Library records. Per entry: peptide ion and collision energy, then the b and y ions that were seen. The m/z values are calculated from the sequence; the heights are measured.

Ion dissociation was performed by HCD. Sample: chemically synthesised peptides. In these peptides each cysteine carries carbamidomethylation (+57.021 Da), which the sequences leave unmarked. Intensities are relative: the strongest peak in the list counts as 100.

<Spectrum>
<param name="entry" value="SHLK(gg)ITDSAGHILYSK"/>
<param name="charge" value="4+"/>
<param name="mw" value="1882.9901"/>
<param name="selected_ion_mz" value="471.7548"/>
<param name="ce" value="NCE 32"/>
<ions>
<Peak peak_mz="147.11" rel="44" assignment="y1"/>
<Peak peak_mz="199.11" rel="8" assignment="y3²⁺"/>
<Peak peak_mz="225.10" rel="100" assignment="b2"/>
<Peak peak_mz="234.14" rel="46" assignment="y2"/>
<Peak peak_mz="290.66" rel="15" assignment="b4²⁺"/>
<Peak peak_mz="338.18" rel="48" assignment="b3"/>
<Peak peak_mz="380.72" rel="16" assignment="y6²⁺"/>
<Peak peak_mz="397.21" rel="41" assignment="y3"/>
<Peak peak_mz="397.73" rel="8" assignment="b6²⁺"/>
<Peak peak_mz="409.23" rel="27" assignment="y7²⁺"/>
<Peak peak_mz="444.75" rel="20" assignment="y8²⁺"/>
<Peak peak_mz="488.27" rel="55" assignment="y9²⁺"/>
<Peak peak_mz="510.29" rel="46" assignment="y4"/>
<Peak peak_mz="545.78" rel="55" assignment="y10²⁺"/>
<Peak peak_mz="580.32" rel="39" assignment="b4"/>
<Peak peak_mz="596.30" rel="52" assignment="y11²⁺"/>
<Peak peak_mz="623.38" rel="32" assignment="y5"/>
<Peak peak_mz="631.32" rel="7" assignment="b11²⁺"/>
<Peak peak_mz="652.85" rel="13" assignment="y12²⁺"/>
<Peak peak_mz="693.40" rel="11" assignment="b5"/>
<Peak peak_mz="760.44" rel="15" assignment="y6"/>
<Peak peak_mz="817.46" rel="36" assignment="y7"/>
<Peak peak_mz="888.49" rel="17" assignment="y8"/>
<Peak peak_mz="975.53" rel="17" assignment="y9"/>
<Peak peak_mz="1090.55" rel="10" assignment="y10"/>
</ions>
</Spectrum>

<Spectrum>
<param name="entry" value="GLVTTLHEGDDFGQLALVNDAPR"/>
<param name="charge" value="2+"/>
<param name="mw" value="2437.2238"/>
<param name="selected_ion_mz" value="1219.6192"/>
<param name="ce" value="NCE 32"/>
<ions>
<Peak peak_mz="171.11" rel="8" assignment="b2"/>
<Peak peak_mz="175.12" rel="10" assignment="y1"/>
<Peak peak_mz="270.18" rel="11" assignment="b3"/>
<Peak peak_mz="272.17" rel="21" assignment="y2"/>
<Peak peak_mz="343.21" rel="100" assignment="y3"/>
<Peak peak_mz="371.23" rel="10" assignment="b4"/>
<Peak peak_mz="458.24" rel="9" assignment="y4"/>
<Peak peak_mz="472.28" rel="9" assignment="b5"/>
<Peak peak_mz="572.28" rel="37" assignment="y5"/>
<Peak peak_mz="585.36" rel="7" assignment="b6"/>
<Peak peak_mz="671.35" rel="25" assignment="y6"/>
<Peak peak_mz="722.42" rel="35" assignment="b7"/>
<Peak peak_mz="784.43" rel="23" assignment="y7"/>
<Peak peak_mz="792.39" rel="2" assignment="b15²⁺"/>
<Peak peak_mz="851.46" rel="36" assignment="b8"/>
<Peak peak_mz="855.47" rel="22" assignment="y8"/>
<Peak peak_mz="908.48" rel="6" assignment="b9"/>
<Peak peak_mz="927.44" rel="61" assignment="y17²⁺"/>
<Peak peak_mz="968.55" rel="19" assignment="y9"/>
<Peak peak_mz="983.98" rel="12" assignment="y18²⁺"/>
<Peak peak_mz="1023.51" rel="17" assignment="b10"/>
<Peak peak_mz="1034.51" rel="11" assignment="y19²⁺"/>
<Peak peak_mz="1085.03" rel="18" assignment="y20²⁺"/>
<Peak peak_mz="1096.61" rel="6" assignment="y10"/>
<Peak peak_mz="1134.57" rel="5" assignment="y21²⁺"/>
<Peak peak_mz="1138.54" rel="20" assignment="b11"/>
<Peak peak_mz="1153.63" rel="22" assignment="y11"/>
<Peak peak_mz="1285.61" rel="7" assignment="b12"/>
<Peak peak_mz="1300.70" rel="39" assignment="y12"/>
<Peak peak_mz="1342.63" rel="3" assignment="b13"/>
<Peak peak_mz="1415.73" rel="25" assignment="y13"/>
<Peak peak_mz="1470.69" rel="6" assignment="b14"/>
<Peak peak_mz="1530.75" rel="8" assignment="y14"/>
<Peak peak_mz="1583.77" rel="7" assignment="b15"/>
<Peak peak_mz="1587.78" rel="59" assignment="y15"/>
<Peak peak_mz="1654.81" rel="7" assignment="b16"/>
<Peak peak_mz="1716.82" rel="37" assignment="y16"/>
<Peak peak_mz="1767.89" rel="3" assignment="b17"/>
<Peak peak_mz="1853.88" rel="31" assignment="y17"/>
<Peak peak_mz="1866.96" rel="4" assignment="b18"/>
<Peak peak_mz="1966.96" rel="5" assignment="y18"/>
</ions>
</Spectrum>

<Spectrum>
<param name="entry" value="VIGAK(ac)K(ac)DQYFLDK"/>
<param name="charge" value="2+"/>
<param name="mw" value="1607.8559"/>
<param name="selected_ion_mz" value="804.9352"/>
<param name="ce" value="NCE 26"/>
<ions>
<Peak peak_mz="147.11" rel="10" assignment="y1"/>
<Peak peak_mz="213.16" rel="30" assignment="b2"/>
<Peak peak_mz="262.14" rel="33" assignment="y2"/>
<Peak peak_mz="270.18" rel="23" assignment="b3"/>
<Peak peak_mz="341.22" rel="11" assignment="b4"/>
<Peak peak_mz="375.22" rel="29" assignment="y3"/>
<Peak peak_mz="511.32" rel="12" assignment="b5"/>
<Peak peak_mz="522.29" rel="31" assignment="y4"/>
<Peak peak_mz="634.83" rel="51" assignment="y9²⁺"/>
<Peak peak_mz="670.35" rel="18" assignment="y10²⁺"/>
<Peak peak_mz="681.43" rel="11" assignment="b6"/>
<Peak peak_mz="685.36" rel="18" assignment="y5"/>
<Peak peak_mz="698.86" rel="68" assignment="y11²⁺"/>
<Peak peak_mz="755.40" rel="49" assignment="y12²⁺"/>
<Peak peak_mz="813.41" rel="17" assignment="y6"/>
<Peak peak_mz="924.51" rel="4" assignment="b8"/>
<Peak peak_mz="928.44" rel="55" assignment="y7"/>
<Peak peak_mz="1087.58" rel="8" assignment="b9"/>
<Peak peak_mz="1098.55" rel="74" assignment="y8"/>
<Peak peak_mz="1234.65" rel="7" assignment="b10"/>
<Peak peak_mz="1268.65" rel="35" assignment="y9"/>
<Peak peak_mz="1339.69" rel="10" assignment="y10"/>
<Peak peak_mz="1347.73" rel="5" assignment="b11"/>
<Peak peak_mz="1396.71" rel="100" assignment="y11"/>
<Peak peak_mz="1462.76" rel="3" assignment="b12"/>
</ions>
</Spectrum>

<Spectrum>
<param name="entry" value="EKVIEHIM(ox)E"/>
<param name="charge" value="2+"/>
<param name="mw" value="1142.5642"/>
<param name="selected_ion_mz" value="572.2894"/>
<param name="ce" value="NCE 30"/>
<ions>
<Peak peak_mz="148.06" rel="100" assignment="y1"/>
<Peak peak_mz="258.14" rel="15" assignment="b2"/>
<Peak peak_mz="295.10" rel="27" assignment="y2"/>
<Peak peak_mz="357.21" rel="26" assignment="b3"/>
<Peak peak_mz="408.18" rel="11" assignment="y3"/>
<Peak peak_mz="498.76" rel="17" assignment="b8²⁺"/>
<Peak peak_mz="507.77" rel="21" assignment="y8²⁺"/>
<Peak peak_mz="545.24" rel="25" assignment="y4"/>
<Peak peak_mz="674.28" rel="18" assignment="y5"/>
<Peak peak_mz="736.40" rel="10" assignment="b6"/>
<Peak peak_mz="787.37" rel="38" assignment="y6"/>
<Peak peak_mz="849.48" rel="11" assignment="b7"/>
<Peak peak_mz="886.43" rel="52" assignment="y7"/>
</ions>
</Spectrum>

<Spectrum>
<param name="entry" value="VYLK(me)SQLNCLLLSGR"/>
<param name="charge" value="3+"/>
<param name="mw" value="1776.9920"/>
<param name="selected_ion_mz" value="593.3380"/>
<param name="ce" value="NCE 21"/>
<ions>
<Peak peak_mz="232.14" rel="9" assignment="y2"/>
<Peak peak_mz="263.14" rel="14" assignment="b2"/>
<Peak peak_mz="273.17" rel="6" assignment="y5²⁺"/>
<Peak peak_mz="319.17" rel="33" assignment="y3"/>
<Peak peak_mz="329.72" rel="4" assignment="y6²⁺"/>
<Peak peak_mz="367.22" rel="1" assignment="b6²⁺"/>
<Peak peak_mz="376.22" rel="2" assignment="b3"/>
<Peak peak_mz="409.73" rel="10" assignment="y7²⁺"/>
<Peak peak_mz="423.76" rel="4" assignment="b7²⁺"/>
<Peak peak_mz="432.26" rel="82" assignment="y4"/>
<Peak peak_mz="466.75" rel="6" assignment="y8²⁺"/>
<Peak peak_mz="480.78" rel="17" assignment="b8²⁺"/>
<Peak peak_mz="518.33" rel="1" assignment="b4"/>
<Peak peak_mz="523.29" rel="1" assignment="y9²⁺"/>
<Peak peak_mz="545.34" rel="100" assignment="y5"/>
<Peak peak_mz="560.79" rel="66" assignment="b9²⁺"/>
<Peak peak_mz="587.32" rel="18" assignment="y10²⁺"/>
<Peak peak_mz="617.34" rel="44" assignment="b10²⁺"/>
<Peak peak_mz="658.42" rel="32" assignment="y6"/>
<Peak peak_mz="673.88" rel="31" assignment="b11²⁺"/>
<Peak peak_mz="701.90" rel="5" assignment="y12²⁺"/>
<Peak peak_mz="730.42" rel="9" assignment="b12²⁺"/>
<Peak peak_mz="733.42" rel="9" assignment="b6"/>
<Peak peak_mz="758.44" rel="39" assignment="y13²⁺"/>
<Peak peak_mz="773.94" rel="3" assignment="b13²⁺"/>
<Peak peak_mz="818.46" rel="21" assignment="y7"/>
<Peak peak_mz="839.97" rel="11" assignment="y14²⁺"/>
<Peak peak_mz="846.51" rel="12" assignment="b7"/>
<Peak peak_mz="932.50" rel="9" assignment="y8"/>
<Peak peak_mz="960.55" rel="11" assignment="b8"/>
<Peak peak_mz="1120.58" rel="11" assignment="b9"/>
<Peak peak_mz="1233.67" rel="8" assignment="b10"/>
</ions>
</Spectrum>

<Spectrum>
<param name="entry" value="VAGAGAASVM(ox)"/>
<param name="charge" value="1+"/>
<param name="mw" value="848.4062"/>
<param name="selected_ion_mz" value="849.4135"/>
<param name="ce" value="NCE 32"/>
<ions>
<Peak peak_mz="166.05" rel="100" assignment="y1"/>
<Peak peak_mz="171.11" rel="8" assignment="b2"/>
<Peak peak_mz="228.13" rel="23" assignment="b3"/>
<Peak peak_mz="265.12" rel="57" assignment="y2"/>
<Peak peak_mz="299.17" rel="14" assignment="b4"/>
<Peak peak_mz="352.15" rel="35" assignment="y3"/>
<Peak peak_mz="356.19" rel="19" assignment="b5"/>
<Peak peak_mz="423.19" rel="41" assignment="y4"/>
<Peak peak_mz="427.23" rel="52" assignment="b6"/>
<Peak peak_mz="494.23" rel="7" assignment="y5"/>
<Peak peak_mz="498.27" rel="29" assignment="b7"/>
<Peak peak_mz="551.25" rel="11" assignment="y6"/>
<Peak peak_mz="585.30" rel="17" assignment="b8"/>
<Peak peak_mz="679.31" rel="9" assignment="y8"/>
</ions>
</Spectrum>

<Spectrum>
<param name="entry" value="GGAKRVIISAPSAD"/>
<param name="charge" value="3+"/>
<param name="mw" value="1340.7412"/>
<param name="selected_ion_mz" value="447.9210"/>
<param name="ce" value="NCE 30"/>
<ions>
<Peak peak_mz="134.04" rel="100" assignment="y1"/>
<Peak peak_mz="205.08" rel="33" assignment="y2"/>
<Peak peak_mz="292.11" rel="1" assignment="y3"/>
<Peak peak_mz="341.72" rel="4" assignment="b7²⁺"/>
<Peak peak_mz="389.17" rel="3" assignment="y4"/>
<Peak peak_mz="398.26" rel="8" assignment="b8²⁺"/>
<Peak peak_mz="441.78" rel="9" assignment="b9²⁺"/>
<Peak peak_mz="470.28" rel="2" assignment="b5"/>
<Peak peak_mz="477.30" rel="72" assignment="b10²⁺"/>
<Peak peak_mz="525.82" rel="19" assignment="b11²⁺"/>
<Peak peak_mz="569.35" rel="30" assignment="b6"/>
<Peak peak_mz="604.86" rel="4" assignment="b13²⁺"/>
<Peak peak_mz="682.44" rel="7" assignment="b7"/>
<Peak peak_mz="795.52" rel="12" assignment="b8"/>
<Peak peak_mz="882.55" rel="7" assignment="b9"/>
<Peak peak_mz="953.59" rel="35" assignment="b10"/>
</ions>
</Spectrum>

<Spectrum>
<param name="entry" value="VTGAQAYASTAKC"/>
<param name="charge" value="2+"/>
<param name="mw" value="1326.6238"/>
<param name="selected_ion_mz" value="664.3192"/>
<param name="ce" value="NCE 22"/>
<ions>
<Peak peak_mz="179.05" rel="79" assignment="y1"/>
<Peak peak_mz="201.12" rel="92" assignment="b2"/>
<Peak peak_mz="258.14" rel="14" assignment="b3"/>
<Peak peak_mz="307.14" rel="46" assignment="y2"/>
<Peak peak_mz="329.18" rel="56" assignment="b4"/>
<Peak peak_mz="378.18" rel="26" assignment="y3"/>
<Peak peak_mz="457.24" rel="50" assignment="b5"/>
<Peak peak_mz="479.23" rel="28" assignment="y4"/>
<Peak peak_mz="500.23" rel="10" assignment="y9²⁺"/>
<Peak peak_mz="528.28" rel="52" assignment="b6"/>
<Peak peak_mz="535.75" rel="6" assignment="y10²⁺"/>
<Peak peak_mz="564.26" rel="31" assignment="y11²⁺"/>
<Peak peak_mz="566.26" rel="69" assignment="y5"/>
<Peak peak_mz="575.30" rel="11" assignment="b12²⁺"/>
<Peak peak_mz="614.78" rel="87" assignment="y12²⁺"/>
<Peak peak_mz="637.30" rel="90" assignment="y6"/>
<Peak peak_mz="691.34" rel="32" assignment="b7"/>
<Peak peak_mz="762.38" rel="25" assignment="b8"/>
<Peak peak_mz="800.36" rel="100" assignment="y7"/>
<Peak peak_mz="849.41" rel="7" assignment="b9"/>
<Peak peak_mz="871.40" rel="91" assignment="y8"/>
<Peak peak_mz="950.46" rel="7" assignment="b10"/>
<Peak peak_mz="999.46" rel="61" assignment="y9"/>
<Peak peak_mz="1021.49" rel="21" assignment="b11"/>
<Peak peak_mz="1070.49" rel="12" assignment="y10"/>
<Peak peak_mz="1127.52" rel="89" assignment="y11"/>
<Peak peak_mz="1149.59" rel="21" assignment="b12"/>
<Peak peak_mz="1228.56" rel="10" assignment="y12"/>
</ions>
</Spectrum>

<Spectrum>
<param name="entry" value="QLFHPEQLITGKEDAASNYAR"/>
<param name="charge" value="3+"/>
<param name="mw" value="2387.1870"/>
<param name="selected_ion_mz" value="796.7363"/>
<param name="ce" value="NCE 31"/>
<ions>
<Peak peak_mz="175.12" rel="62" assignment="y1"/>
<Peak peak_mz="242.15" rel="31" assignment="b2"/>
<Peak peak_mz="389.22" rel="12" assignment="b3"/>
<Peak peak_mz="523.26" rel="12" assignment="y4"/>
<Peak peak_mz="526.28" rel="12" assignment="b4"/>
<Peak peak_mz="562.77" rel="19" assignment="y10²⁺"/>
<Peak peak_mz="591.28" rel="12" assignment="y11²⁺"/>
<Peak peak_mz="610.29" rel="38" assignment="y5"/>
<Peak peak_mz="641.80" rel="19" assignment="y12²⁺"/>
<Peak peak_mz="681.33" rel="38" assignment="y6"/>
<Peak peak_mz="698.35" rel="6" assignment="y13²⁺"/>
<Peak peak_mz="752.37" rel="69" assignment="b6"/>
<Peak peak_mz="818.92" rel="12" assignment="y15²⁺"/>
<Peak peak_mz="867.40" rel="50" assignment="y8"/>
<Peak peak_mz="880.43" rel="12" assignment="b7"/>
<Peak peak_mz="883.44" rel="12" assignment="y16²⁺"/>
<Peak peak_mz="931.97" rel="100" assignment="y17²⁺"/>
<Peak peak_mz="990.49" rel="12" assignment="b18²⁺"/>
<Peak peak_mz="993.52" rel="31" assignment="b8"/>
<Peak peak_mz="996.44" rel="75" assignment="y9"/>
<Peak peak_mz="1000.50" rel="25" assignment="y18²⁺"/>
<Peak peak_mz="1106.60" rel="12" assignment="b9"/>
<Peak peak_mz="1107.54" rel="12" assignment="b20²⁺"/>
<Peak peak_mz="1124.53" rel="25" assignment="y10"/>
<Peak peak_mz="1181.55" rel="50" assignment="y11"/>
<Peak peak_mz="1282.60" rel="62" assignment="y12"/>
<Peak peak_mz="1395.69" rel="12" assignment="y13"/>
</ions>
</Spectrum>

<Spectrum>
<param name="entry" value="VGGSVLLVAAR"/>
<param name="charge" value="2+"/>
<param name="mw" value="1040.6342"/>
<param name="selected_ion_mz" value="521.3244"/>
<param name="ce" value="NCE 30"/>
<ions>
<Peak peak_mz="157.10" rel="17" assignment="b2"/>
<Peak peak_mz="175.12" rel="6" assignment="y1"/>
<Peak peak_mz="214.12" rel="11" assignment="b3"/>
<Peak peak_mz="246.16" rel="6" assignment="y2"/>
<Peak peak_mz="301.15" rel="20" assignment="b4"/>
<Peak peak_mz="317.19" rel="20" assignment="y3"/>
<Peak peak_mz="400.22" rel="8" assignment="b5"/>
<Peak peak_mz="416.26" rel="39" assignment="y4"/>
<Peak peak_mz="513.30" rel="4" assignment="b6"/>
<Peak peak_mz="529.35" rel="65" assignment="y5"/>
<Peak peak_mz="626.39" rel="3" assignment="b7"/>
<Peak peak_mz="642.43" rel="100" assignment="y6"/>
<Peak peak_mz="741.50" rel="28" assignment="y7"/>
<Peak peak_mz="828.53" rel="9" assignment="y8"/>
<Peak peak_mz="867.53" rel="1" assignment="b10"/>
<Peak peak_mz="885.55" rel="27" assignment="y9"/>
<Peak peak_mz="942.57" rel="57" assignment="y10"/>
</ions>
</Spectrum>

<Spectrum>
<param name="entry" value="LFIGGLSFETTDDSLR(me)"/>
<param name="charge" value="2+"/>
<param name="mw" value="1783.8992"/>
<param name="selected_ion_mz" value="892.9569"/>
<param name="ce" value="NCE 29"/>
<ions>
<Peak peak_mz="189.13" rel="5" assignment="y1"/>
<Peak peak_mz="261.16" rel="59" assignment="b2"/>
<Peak peak_mz="374.24" rel="4" assignment="b3"/>
<Peak peak_mz="389.25" rel="10" assignment="y3"/>
<Peak peak_mz="431.27" rel="2" assignment="b4"/>
<Peak peak_mz="488.29" rel="16" assignment="b5"/>
<Peak peak_mz="504.28" rel="9" assignment="y4"/>
<Peak peak_mz="601.37" rel="7" assignment="b6"/>
<Peak peak_mz="619.30" rel="4" assignment="y5"/>
<Peak peak_mz="706.34" rel="2" assignment="y13²⁺"/>
<Peak peak_mz="720.35" rel="17" assignment="y6"/>
<Peak peak_mz="762.88" rel="17" assignment="y14²⁺"/>
<Peak peak_mz="821.40" rel="29" assignment="y7"/>
<Peak peak_mz="836.41" rel="2" assignment="y15²⁺"/>
<Peak peak_mz="950.44" rel="35" assignment="y8"/>
<Peak peak_mz="1097.51" rel="51" assignment="y9"/>
<Peak peak_mz="1184.54" rel="100" assignment="y10"/>
<Peak peak_mz="1297.63" rel="16" assignment="y11"/>
<Peak peak_mz="1354.65" rel="25" assignment="y12"/>
<Peak peak_mz="1411.67" rel="69" assignment="y13"/>
<Peak peak_mz="1524.75" rel="17" assignment="y14"/>
</ions>
</Spectrum>